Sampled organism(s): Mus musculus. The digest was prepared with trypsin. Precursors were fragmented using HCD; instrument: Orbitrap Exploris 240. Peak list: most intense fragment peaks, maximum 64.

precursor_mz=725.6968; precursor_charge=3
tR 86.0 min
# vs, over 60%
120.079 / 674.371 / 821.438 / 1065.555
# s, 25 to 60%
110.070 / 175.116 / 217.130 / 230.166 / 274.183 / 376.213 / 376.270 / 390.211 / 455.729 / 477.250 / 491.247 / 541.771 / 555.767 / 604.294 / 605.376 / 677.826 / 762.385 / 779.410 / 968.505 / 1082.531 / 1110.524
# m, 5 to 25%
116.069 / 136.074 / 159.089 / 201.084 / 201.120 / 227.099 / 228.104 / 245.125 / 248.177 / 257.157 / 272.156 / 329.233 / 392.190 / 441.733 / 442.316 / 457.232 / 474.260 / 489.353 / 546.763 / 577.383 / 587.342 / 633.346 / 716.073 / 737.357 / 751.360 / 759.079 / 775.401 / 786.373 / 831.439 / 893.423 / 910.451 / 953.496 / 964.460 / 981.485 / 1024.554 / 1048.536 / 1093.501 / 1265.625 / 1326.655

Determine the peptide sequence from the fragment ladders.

The precursor sits at m/z 725.6968 with charge 3+, so the neutral mass is 2174.069 Da.

With water plus a proton (19.018) as the starting point, the y ladder from the C-terminus reads:
y1 175.116: +156.098 = R
y2 274.183: +99.067 = V
y4 474.260: +200.077 = perhaps A + E (order unknown)
y5 587.342: +113.082 = L/I
y6 674.371: +87.029 = S
y7 821.438: +147.067 = F
y8 968.505: +147.067 = F
y9 1065.555: +97.050 = P
y11 1265.625: +200.070 = perhaps A + E (order unknown)
Step from the last y ion to MH+: 909.45 = unidentified residues

The b ladder begins at 1.007 (a proton) and is read from the N-terminus:
b? 779.410: +778.403 = unidentified residues
b? 910.451: +131.041 = M
b? 981.485: +71.034 = A
b? 1110.524: +129.039 = E

Sequence with mass gaps: <778.403>MAEPFFSL<200.077>VR. L stands for leucine or isoleucine, which have the same mass.

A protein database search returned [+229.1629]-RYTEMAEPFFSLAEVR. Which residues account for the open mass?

- [+229.1629]-RYTE: calculated 778.418, observed 778.403
- AE: calculated 200.080, observed 200.077
The peptide's calculated mass is 2174.103 Da.

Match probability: 99%
Ion assignments:
mz,ion
120.079,F immonium
821.438,y7
1065.555,y9
674.371,y6
555.767,b7++
604.294,b8++
1082.531,a7
274.183,y2
1110.524,b7
968.505,y8
390.211,b4++
175.116,y1
217.130,int. PF-CO
230.166,cleaved tag
762.385,b4-NH3
491.247,b6++
677.826,b9++
455.729,b5++
779.410,b4
953.496,a6
981.485,b6
474.260,y4
893.423,b5-NH3
910.451,b5
245.125,int. PF
587.342,y5
1093.501,b7-NH3
136.074,Y immonium
964.460,b6-NH3
751.360,b10++
201.084,int. AE
633.346,b3-NH3
257.157,y2-NH3
227.099,int. EP
201.120,int. SL
272.156,int. SLA
546.763,b7-H2O++
457.232,y4-NH3
1048.536,y9-NH3
1265.625,y11
392.190,int. PFF